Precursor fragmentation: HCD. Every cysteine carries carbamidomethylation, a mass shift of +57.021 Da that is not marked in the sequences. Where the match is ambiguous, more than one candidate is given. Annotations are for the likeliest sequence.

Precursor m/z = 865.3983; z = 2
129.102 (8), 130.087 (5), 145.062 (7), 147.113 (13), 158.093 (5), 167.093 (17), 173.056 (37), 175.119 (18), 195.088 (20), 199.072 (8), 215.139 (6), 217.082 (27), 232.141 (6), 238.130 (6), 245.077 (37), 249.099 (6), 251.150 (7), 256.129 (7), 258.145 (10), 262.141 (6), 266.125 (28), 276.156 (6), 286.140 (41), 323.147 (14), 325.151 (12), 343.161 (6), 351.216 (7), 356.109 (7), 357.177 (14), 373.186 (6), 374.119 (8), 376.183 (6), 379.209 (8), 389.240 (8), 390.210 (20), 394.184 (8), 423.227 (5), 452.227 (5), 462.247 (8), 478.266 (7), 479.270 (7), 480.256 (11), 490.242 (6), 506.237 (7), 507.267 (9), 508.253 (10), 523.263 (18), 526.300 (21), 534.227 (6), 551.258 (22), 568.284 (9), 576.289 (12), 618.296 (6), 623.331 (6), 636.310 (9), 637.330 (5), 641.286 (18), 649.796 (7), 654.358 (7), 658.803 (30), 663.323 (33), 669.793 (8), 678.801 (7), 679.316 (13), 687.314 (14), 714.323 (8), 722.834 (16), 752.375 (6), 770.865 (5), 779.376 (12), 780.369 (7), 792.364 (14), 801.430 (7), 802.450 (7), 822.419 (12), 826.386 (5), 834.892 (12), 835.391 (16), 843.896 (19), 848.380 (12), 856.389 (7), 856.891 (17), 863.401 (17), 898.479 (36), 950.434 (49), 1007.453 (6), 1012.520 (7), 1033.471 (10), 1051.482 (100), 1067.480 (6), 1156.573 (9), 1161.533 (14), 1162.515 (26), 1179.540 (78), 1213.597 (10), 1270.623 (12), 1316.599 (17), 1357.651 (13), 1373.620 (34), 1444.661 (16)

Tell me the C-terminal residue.
Arginine, i.e. R.

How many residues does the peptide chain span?
16 residues.

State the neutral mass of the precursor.
That works out to 1728.782 Da: (m/z − 1.00728) × 2.

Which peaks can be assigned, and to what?
145.062 -> a1, 158.093 -> y1-NH3, 167.093 -> internal GH-CO, 173.056 -> b1, 175.119 -> y1, 195.088 -> internal GH, 199.072 -> internal ES-H2O, 217.082 -> internal ES, 232.141 -> y2, 238.130 -> internal HQ-CO, 258.145 -> a2, 266.125 -> internal HQ, 286.140 -> b2, 323.147 -> internal GHQ, 357.177 -> b3, 373.186 -> y4-NH3, 379.209 -> internal LAGH, 390.210 -> y4, 394.184 -> internal AGHQ, 523.263 -> a5, 551.258 -> b5, 576.289 -> y5, 649.796 -> y12-H2O^2, 658.803 -> y12^2, 663.323 -> y6, 678.801 -> y13-NH3^2, 679.316 -> b6, 687.314 -> y13^2, 714.323 -> y14-NH3^2, 722.834 -> y14^2, 770.865 -> y15-NH3^2, 779.376 -> y15^2, 780.369 -> b7, 792.364 -> y7, 856.389 -> prec-H2O^2, 856.891 -> prec-NH3^2, 863.401 -> y8, 950.434 -> y9, 1033.471 -> y10-H2O, 1051.482 -> y10, 1067.480 -> b10, 1161.533 -> y11-H2O, 1162.515 -> y11-NH3, 1179.540 -> y11, 1316.599 -> y12, 1373.620 -> y13, 1444.661 -> y14

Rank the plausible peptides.
(carb)-ELAGHQTSAESWGTGR
ID confidence: very high